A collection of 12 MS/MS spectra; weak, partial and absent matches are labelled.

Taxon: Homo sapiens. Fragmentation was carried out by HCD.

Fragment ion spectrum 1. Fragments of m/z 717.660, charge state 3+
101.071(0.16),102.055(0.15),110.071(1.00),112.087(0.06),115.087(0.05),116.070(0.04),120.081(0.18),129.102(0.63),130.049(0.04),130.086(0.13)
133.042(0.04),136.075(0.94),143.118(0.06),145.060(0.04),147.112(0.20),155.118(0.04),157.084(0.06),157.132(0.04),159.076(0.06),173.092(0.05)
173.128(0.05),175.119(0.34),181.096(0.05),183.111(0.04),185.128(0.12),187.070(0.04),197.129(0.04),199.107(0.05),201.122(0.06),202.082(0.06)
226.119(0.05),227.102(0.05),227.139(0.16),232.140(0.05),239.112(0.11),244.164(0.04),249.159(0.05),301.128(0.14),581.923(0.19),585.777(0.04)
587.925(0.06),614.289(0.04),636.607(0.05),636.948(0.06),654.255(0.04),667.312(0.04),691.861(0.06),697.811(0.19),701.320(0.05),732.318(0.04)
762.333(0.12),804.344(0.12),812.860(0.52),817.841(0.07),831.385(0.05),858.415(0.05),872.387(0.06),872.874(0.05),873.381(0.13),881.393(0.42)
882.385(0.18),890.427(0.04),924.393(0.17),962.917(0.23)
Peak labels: 175.119 y1, 667.312 y5, 924.393 y7, 697.811 y11^2, 762.333 y12^2, 812.860 y13^2, 881.393 y14^2, 587.925 y14^3, 962.917 y15^2, 227.139 b2, 614.289 b10^2, 804.344 y13-NH3^2, 872.387 y14-H2O^2, 872.874 y14-NH3^2, 226.119 int(QP), 239.112 int(HT), 301.128 int(YH), 101.071 immonium Q, 102.055 immonium E, 110.071 immonium H, 112.087 immonium R-NH3, 133.042 immonium C(cam), 136.075 immonium Y
Top hit: (ac)-ALYHTEERGQPC(cam)SQNYR (near certain)
Bond coverage: 8 of 16

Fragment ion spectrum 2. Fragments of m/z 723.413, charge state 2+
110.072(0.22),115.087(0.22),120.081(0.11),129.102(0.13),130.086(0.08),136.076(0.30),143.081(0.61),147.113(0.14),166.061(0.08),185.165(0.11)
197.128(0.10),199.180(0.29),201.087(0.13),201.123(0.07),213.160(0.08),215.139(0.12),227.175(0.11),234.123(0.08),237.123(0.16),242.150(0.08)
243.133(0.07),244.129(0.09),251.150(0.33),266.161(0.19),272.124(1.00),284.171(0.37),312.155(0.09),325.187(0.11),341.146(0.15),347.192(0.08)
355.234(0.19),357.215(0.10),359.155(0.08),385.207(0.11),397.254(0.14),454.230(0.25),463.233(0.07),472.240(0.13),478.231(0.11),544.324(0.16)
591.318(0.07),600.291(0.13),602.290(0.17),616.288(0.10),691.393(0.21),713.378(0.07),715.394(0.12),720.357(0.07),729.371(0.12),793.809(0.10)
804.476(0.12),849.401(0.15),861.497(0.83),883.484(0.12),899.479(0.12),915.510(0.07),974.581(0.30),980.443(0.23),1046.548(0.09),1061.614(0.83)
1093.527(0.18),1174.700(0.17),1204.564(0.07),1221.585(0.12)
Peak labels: 147.113 y1, 284.171 y2, 397.254 y3, 544.324 y4, 691.393 y5, 804.476 y6, 861.497 y7, 974.581 y8, 1061.614 y9, 1174.700 y10, 143.081 b2, 272.124 b3, 385.207 b4, 472.240 b5, 129.102 y1-H2O, 130.086 y1-NH3, 266.161 y2-H2O, 454.230 b5-H2O, 115.087 a2, 244.129 a3, 357.215 a4, 201.087 int(AE), 201.123 int(IS), 215.139 int(EI-CO), 243.133 int(EI), 251.150 int(LH), 110.072 immonium H, 120.081 immonium F
Top hit: AAEISIGLFFLHK (near certain)
Bond coverage: 11 of 12

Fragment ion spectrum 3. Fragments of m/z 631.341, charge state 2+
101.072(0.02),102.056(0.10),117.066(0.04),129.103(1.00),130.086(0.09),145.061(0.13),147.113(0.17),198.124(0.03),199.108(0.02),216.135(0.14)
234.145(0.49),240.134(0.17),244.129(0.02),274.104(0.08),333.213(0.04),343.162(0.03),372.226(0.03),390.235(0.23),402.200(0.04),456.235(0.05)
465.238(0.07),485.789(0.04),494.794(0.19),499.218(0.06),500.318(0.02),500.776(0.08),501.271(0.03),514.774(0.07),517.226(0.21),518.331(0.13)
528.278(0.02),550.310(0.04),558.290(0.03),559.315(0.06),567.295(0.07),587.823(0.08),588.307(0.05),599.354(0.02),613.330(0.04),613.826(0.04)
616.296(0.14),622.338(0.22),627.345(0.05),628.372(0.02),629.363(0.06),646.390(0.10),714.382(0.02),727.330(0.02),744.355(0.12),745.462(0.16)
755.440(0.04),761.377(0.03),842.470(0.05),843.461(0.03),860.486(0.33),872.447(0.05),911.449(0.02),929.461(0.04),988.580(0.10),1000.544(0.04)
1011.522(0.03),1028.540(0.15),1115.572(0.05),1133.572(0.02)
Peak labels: 147.113 y1, 234.145 y2, 333.213 y3, 390.235 y4, 518.331 y5, 646.390 y6, 745.462 y7, 860.486 y8, 988.580 y9, 494.794 y9^2, 559.315 y10^2, 587.823 y11^2, 145.061 b2, 274.104 b3, 402.200 b4, 517.226 b5, 616.296 b6, 744.355 b7, 872.447 b8, 465.238 b9^2, 1028.540 b10, 514.774 b10^2, 1115.572 b11, 558.290 b11^2, 129.103 y1-H2O, 130.086 y1-NH3, 216.135 y2-H2O, 372.226 y4-H2O, 500.318 y5-H2O, 629.363 y6-NH3, 842.470 y8-H2O, 843.461 y8-NH3, 485.789 y9-H2O^2, 550.310 y10-H2O^2, 499.218 b5-H2O, 727.330 b7-NH3, 456.235 b9-H2O^2, 1011.522 b10-NH3, 117.066 a2, 1000.544 a10, 622.338 prec-H2O^2, 244.129 int(KD), 343.162 int(DVQ), 101.072 immonium Q, 102.056 immonium E
Top hit: SGEKDVQKGVSK (near certain)
Bond coverage: 11 of 11

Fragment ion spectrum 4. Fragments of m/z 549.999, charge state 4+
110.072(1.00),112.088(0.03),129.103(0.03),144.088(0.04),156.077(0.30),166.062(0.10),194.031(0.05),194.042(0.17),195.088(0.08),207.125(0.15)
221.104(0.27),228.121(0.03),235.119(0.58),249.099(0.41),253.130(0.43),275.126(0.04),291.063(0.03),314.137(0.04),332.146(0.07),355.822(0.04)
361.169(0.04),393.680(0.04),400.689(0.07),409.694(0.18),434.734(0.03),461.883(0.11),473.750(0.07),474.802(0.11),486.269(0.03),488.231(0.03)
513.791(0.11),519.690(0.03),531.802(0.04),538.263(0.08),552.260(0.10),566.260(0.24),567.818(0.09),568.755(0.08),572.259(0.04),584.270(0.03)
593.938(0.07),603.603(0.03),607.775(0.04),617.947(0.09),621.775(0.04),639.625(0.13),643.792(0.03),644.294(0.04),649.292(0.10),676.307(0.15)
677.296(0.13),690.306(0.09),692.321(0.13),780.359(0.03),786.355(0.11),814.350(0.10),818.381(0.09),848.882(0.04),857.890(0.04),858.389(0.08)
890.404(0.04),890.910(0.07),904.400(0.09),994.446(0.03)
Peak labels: 156.077 y1, 253.130 y2, 584.270 y5, 361.169 y6^2, 818.381 y7, 409.694 y7^2, 643.792 y11^2, 692.321 y12^2, 461.883 y12^3, 857.890 y15^2, 572.259 y15^3, 617.947 y16^3, 249.099 b2, 677.296 b6, 814.350 b7, 621.775 b11^2, 690.306 b12^2, 904.400 b16^2, 235.119 y2-H2O, 221.104 a2, 649.292 a6, 786.355 a7, 195.088 int(HG), 275.126 int(HH), 332.146 int(HGH), 566.260 int(PHGHH), 110.072 immonium H, 644.294 y11^2 13C, 858.389 y15^2 13C
Top hit: (pyro)-QHPHGHHPHGHHPHGHHPH (near certain)
Bond coverage: 13 of 18

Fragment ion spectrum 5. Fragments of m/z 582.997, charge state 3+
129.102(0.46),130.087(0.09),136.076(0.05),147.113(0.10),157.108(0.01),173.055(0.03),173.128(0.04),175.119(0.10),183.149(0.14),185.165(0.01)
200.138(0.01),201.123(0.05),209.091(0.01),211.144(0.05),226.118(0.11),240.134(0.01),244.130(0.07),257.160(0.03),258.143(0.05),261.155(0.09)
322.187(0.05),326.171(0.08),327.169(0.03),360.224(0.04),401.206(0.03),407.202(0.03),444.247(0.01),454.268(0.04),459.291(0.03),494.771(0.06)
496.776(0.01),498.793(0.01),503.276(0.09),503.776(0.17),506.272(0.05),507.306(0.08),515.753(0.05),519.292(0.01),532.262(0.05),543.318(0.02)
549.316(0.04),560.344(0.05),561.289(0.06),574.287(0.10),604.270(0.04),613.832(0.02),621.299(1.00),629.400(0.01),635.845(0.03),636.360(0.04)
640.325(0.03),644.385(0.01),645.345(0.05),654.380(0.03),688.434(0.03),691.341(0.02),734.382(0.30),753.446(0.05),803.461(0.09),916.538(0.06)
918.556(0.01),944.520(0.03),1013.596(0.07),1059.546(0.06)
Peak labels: 147.113 y1, 261.155 y2, 360.224 y3, 459.291 y4, 560.344 y5, 688.434 y6, 803.461 y7, 916.538 y8, 1013.596 y9, 507.306 y9^2, 407.202 b3, 506.272 b4, 621.299 b5, 734.382 b6, 944.520 b8, 1059.546 b9, 129.102 y1-H2O, 130.087 y1-NH3, 244.130 y2-NH3, 543.318 y5-NH3, 498.793 y9-NH3^2, 604.270 b5-NH3, 635.845 b11-H2O^2, 173.128 int(TV-CO), 183.149 int(IP-CO), 201.123 int(TV), 211.144 int(IP), 326.171 int(DIP), 444.247 int(DKTV), 454.268 int(PLDK), 654.380 int(PLDKTV), 136.076 immonium Y
Top hit: RYSVDIPLDKTVVNK (near certain)
Bond coverage: 12 of 14

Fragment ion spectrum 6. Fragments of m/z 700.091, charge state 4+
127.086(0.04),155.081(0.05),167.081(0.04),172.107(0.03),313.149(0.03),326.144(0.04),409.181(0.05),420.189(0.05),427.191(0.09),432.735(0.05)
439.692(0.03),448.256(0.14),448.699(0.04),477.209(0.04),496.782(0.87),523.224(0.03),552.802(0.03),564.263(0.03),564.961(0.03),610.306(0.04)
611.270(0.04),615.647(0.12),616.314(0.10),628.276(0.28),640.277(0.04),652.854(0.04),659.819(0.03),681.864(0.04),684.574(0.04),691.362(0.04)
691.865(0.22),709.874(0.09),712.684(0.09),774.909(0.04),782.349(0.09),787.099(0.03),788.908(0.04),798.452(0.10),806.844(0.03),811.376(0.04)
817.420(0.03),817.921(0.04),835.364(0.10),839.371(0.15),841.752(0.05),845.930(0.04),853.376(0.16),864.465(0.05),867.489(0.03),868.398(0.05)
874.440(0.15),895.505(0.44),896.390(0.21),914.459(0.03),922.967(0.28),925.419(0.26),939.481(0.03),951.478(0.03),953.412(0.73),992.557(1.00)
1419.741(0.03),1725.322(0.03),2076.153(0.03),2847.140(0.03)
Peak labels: 798.452 y9, 895.505 y10, 448.256 y10^2, 992.557 y11, 496.782 y11^2, 652.854 y14^2, 709.874 y16^2, 788.908 y18^2, 817.420 y19^2, 845.930 y20^2, 874.440 y21^2, 922.967 y22^2, 615.647 y22^3, 951.478 y23^2, 628.276 b8, 782.349 b10, 839.371 b11, 420.189 b11^2, 896.390 b12, 448.699 b12^2, 953.412 b13, 477.209 b13^2, 611.270 b17^2, 914.459 y22-NH3^2, 439.692 b12-H2O^2, 811.376 a11, 868.398 a12, 925.419 a13, 127.086 int(GP-CO), 155.081 int(GP), 313.149 int(PSQ), 326.144 int(PGGGG), 427.191 int(PGGGSA), 817.921 y19^2 13C
Top hit: AGDRGGGGPGGGGPGGGSAGGPSQPPGGGGPGIRK (very likely)
Bond coverage: 14 of 34

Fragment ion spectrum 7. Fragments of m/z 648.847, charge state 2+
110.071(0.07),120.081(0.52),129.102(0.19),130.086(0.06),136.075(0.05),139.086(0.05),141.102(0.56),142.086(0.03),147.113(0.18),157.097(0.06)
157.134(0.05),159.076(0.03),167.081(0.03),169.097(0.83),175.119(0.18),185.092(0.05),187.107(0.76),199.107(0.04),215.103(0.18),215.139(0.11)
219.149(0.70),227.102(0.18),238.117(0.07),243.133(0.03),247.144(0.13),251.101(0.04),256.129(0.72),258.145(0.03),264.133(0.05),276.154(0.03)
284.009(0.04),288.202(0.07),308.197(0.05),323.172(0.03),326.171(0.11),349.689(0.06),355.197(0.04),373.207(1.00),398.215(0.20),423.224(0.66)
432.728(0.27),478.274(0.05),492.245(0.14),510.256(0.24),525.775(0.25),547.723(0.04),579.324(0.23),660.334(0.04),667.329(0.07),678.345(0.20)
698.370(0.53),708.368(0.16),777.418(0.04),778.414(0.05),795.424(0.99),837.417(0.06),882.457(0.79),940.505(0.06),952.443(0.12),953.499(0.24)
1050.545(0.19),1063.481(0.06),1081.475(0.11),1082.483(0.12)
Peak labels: 147.113 y1, 276.154 y2, 373.207 y3, 698.370 y6, 349.689 y6^2, 795.424 y7, 398.215 y7^2, 882.457 y8, 953.499 y9, 1050.545 y10, 525.775 y10^2, 247.144 b2, 129.102 y1-H2O, 130.086 y1-NH3, 258.145 y2-H2O, 355.197 y3-H2O, 777.418 y7-H2O, 432.728 y8-H2O^2, 219.149 a2, 141.102 int(PA-CO), 157.097 int(SP-CO), 159.076 int(AS), 167.081 int(SP-H2O), 169.097 int(PA), 185.092 int(SP), 199.107 int(PE-CO), 227.102 int(PE), 238.117 int(PAS-H2O), 256.129 int(PAS), 308.197 int(PPL), 326.171 int(PLD), 423.224 int(PPLD), 120.081 immonium F
Top hit: FVPASPPLDPEK (near certain)
Bond coverage: 8 of 11

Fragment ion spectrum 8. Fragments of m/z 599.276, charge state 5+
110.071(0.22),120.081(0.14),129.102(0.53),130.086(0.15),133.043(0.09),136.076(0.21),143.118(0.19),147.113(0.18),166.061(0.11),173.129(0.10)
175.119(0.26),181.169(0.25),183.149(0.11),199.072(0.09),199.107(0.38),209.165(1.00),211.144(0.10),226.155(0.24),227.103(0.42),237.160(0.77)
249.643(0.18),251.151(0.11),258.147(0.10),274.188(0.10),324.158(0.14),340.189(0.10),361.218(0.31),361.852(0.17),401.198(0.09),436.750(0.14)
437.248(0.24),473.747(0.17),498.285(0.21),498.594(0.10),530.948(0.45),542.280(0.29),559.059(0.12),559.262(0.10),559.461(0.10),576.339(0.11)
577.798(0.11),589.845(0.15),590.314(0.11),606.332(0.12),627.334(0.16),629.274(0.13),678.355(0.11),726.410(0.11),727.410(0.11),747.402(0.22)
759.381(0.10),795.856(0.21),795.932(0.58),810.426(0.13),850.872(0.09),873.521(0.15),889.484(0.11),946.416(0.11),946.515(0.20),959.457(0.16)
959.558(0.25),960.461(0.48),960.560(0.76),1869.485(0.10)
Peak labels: 175.119 y1, 274.188 y2, 361.218 y3, 498.285 y4, 249.643 y4^2, 627.334 y5, 726.410 y6, 473.747 y8^2, 542.280 y9^2, 361.852 y9^3, 577.798 y10^2, 747.402 y13^2, 498.594 y13^3, 530.948 y14^3, 678.355 y18^3, 946.416 b18-H2O^2, 324.158 int(PPE), 340.189 int(PEI), 437.248 int(PPEI), 110.071 immonium H, 133.043 immonium C(cam), 136.076 immonium Y
Top hit: N(deam)DVTDIADDGC(cam)PKPPEIAHGYVEHSVR (likely); alternatively NDVTDIADDGC(cam)PKPPEIAHGYVEHSVR as its M+1 isotope (long shot)

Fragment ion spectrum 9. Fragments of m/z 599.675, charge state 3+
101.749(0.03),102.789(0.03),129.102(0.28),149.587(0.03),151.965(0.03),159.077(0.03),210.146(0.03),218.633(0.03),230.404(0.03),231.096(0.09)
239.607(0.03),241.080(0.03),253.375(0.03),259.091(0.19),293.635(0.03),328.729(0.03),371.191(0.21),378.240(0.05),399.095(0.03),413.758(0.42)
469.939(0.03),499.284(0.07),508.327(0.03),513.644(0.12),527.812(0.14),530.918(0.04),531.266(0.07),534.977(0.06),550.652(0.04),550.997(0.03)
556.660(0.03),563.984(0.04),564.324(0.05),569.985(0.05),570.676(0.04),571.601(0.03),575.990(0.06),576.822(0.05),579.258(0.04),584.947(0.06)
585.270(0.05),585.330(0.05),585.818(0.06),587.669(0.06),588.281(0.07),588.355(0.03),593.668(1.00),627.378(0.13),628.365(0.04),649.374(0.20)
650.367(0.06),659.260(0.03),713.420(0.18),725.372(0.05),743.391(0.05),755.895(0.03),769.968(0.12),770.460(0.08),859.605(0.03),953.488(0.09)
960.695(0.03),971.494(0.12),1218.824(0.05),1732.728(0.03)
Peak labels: 371.191 y4, 499.284 y5, 627.378 y6, 378.240 y7^2, 413.758 y8^2, 527.812 y10^2, 585.330 y11^2, 649.374 y12^2, 713.420 y13^2, 769.968 y14^2, 513.644 y14^3, 556.660 y15^3, 259.091 b2, 628.365 b5, 743.391 b6, 971.494 b8, 585.818 b10^2, 159.077 y2-H2O, 241.080 b2-H2O, 725.372 b6-H2O, 953.488 b8-H2O, 231.096 a2, 593.668 prec-H2O^3
Top hit: EEIKKDLDAKKKPPSA (near certain)
Bond coverage: 11 of 15

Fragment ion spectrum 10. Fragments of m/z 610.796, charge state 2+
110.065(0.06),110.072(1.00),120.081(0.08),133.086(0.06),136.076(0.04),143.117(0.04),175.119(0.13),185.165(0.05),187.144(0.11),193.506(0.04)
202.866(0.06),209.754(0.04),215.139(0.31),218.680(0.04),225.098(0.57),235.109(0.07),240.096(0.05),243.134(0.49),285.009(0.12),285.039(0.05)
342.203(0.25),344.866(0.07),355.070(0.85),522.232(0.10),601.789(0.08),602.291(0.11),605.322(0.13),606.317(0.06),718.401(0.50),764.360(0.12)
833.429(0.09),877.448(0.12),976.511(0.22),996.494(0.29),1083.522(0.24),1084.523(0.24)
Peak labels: 175.119 y1, 605.322 y4, 718.401 y5, 833.429 y6, 996.494 y7, 1083.522 y8, 225.098 b2, 601.789 prec-H2O^2, 110.072 immonium H, 120.081 immonium F, 136.076 immonium Y, 602.291 prec-H2O^2 13C, 1084.523 y8 13C
Top hit: HSYDLPWFR (near certain)
Bond coverage: 6 of 8

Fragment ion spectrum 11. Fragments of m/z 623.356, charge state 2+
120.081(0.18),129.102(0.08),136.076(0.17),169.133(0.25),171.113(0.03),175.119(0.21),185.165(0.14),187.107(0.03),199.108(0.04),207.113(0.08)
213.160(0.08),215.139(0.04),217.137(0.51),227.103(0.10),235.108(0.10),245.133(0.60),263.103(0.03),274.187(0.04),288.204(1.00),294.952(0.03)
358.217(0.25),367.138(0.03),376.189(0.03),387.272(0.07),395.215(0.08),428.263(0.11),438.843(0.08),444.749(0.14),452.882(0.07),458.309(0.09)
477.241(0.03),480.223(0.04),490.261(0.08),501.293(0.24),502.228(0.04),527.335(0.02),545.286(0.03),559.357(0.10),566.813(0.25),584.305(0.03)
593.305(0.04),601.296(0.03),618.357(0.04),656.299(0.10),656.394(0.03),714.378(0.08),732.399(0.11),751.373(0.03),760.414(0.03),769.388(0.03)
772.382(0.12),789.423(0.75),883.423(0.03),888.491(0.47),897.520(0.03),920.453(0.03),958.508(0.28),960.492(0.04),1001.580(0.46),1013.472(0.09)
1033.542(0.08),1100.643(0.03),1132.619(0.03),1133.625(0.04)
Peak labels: 175.119 y1, 288.204 y2, 490.261 y4, 618.357 y5, 732.399 y6, 789.423 y7, 395.215 y7^2, 888.491 y8, 444.749 y8^2, 1001.580 y9, 501.293 y9^2, 1132.619 y10, 566.813 y10^2, 245.133 b2, 358.217 b3, 958.508 b9, 217.137 a2, 185.165 int(LV-CO), 213.160 int(LV), 1133.625 y10 13C
Top hit: IMLVGNKSDLR (near certain)
Bond coverage: 9 of 10

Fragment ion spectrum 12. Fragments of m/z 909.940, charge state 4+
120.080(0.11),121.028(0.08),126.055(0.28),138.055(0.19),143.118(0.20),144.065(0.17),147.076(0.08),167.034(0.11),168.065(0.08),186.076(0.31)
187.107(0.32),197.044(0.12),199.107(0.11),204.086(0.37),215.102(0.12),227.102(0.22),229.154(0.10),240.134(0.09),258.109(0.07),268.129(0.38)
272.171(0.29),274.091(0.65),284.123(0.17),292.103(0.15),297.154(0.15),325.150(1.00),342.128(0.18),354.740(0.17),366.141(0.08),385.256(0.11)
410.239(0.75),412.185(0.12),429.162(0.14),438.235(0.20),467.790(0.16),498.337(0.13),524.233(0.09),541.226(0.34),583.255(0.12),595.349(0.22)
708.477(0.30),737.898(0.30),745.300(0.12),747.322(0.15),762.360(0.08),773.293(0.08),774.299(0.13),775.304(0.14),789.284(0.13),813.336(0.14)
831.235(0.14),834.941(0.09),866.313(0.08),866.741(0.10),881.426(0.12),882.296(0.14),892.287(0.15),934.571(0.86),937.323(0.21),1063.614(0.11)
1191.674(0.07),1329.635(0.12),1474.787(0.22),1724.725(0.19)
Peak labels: 272.171 y2, 385.256 y3, 498.337 y4, 708.477 y6, 354.740 y6^2, 934.571 y8, 467.790 y8^2, 1063.614 y9, 1191.674 y10, 1474.787 y13, 737.898 y13^2, 268.129 b3-NH3, 325.150 b4-NH3, 438.235 b5-NH3, 284.123 int(PGE), 342.128 int(PED), 412.185 int(PGEQ), 429.162 int(PEDS), 541.226 int(PGEQE), 120.080 immonium F
Top hit: QGVGIPEDSIFTMADRGEC(cam)VPGEQEPEPILIPR (very likely)
Bond coverage: 8 of 32